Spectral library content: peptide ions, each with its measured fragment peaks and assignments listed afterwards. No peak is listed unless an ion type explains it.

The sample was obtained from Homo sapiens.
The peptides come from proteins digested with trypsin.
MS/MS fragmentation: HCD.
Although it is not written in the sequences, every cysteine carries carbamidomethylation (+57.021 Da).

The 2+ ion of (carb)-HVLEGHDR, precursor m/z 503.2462
153.077: 41 = a(1)
175.119: 44 = y(1)
181.072: 53 = b(1)
195.088: 5 = GH internal
252.146: 3 = a(2)
273.120: 2 = y(2)-NH3
280.140: 24 = b(2)
290.146: 6 = y(2)
310.114: 3 = GHD internal
324.130: 3 = EGH internal
410.179: 3 = y(3)-NH3
427.205: 5 = y(3)
437.214: 4 = LEGH internal
439.156: 4 = EGHD internal
467.199: 6 = y(4)-NH3
484.226: 48 = y(4)
494.733: 7 = precursor-NH3 2+
595.259: 9 = y(5)-H2O
596.245: 6 = y(5)-NH3
613.269: 61 = y(5)
708.344: 3 = y(6)-H2O
709.327: 8 = y(6)-NH3
726.353: 100 = y(6)
808.395: 4 = y(7)-NH3
825.421: 58 = y(7)
Estimated probability: 99%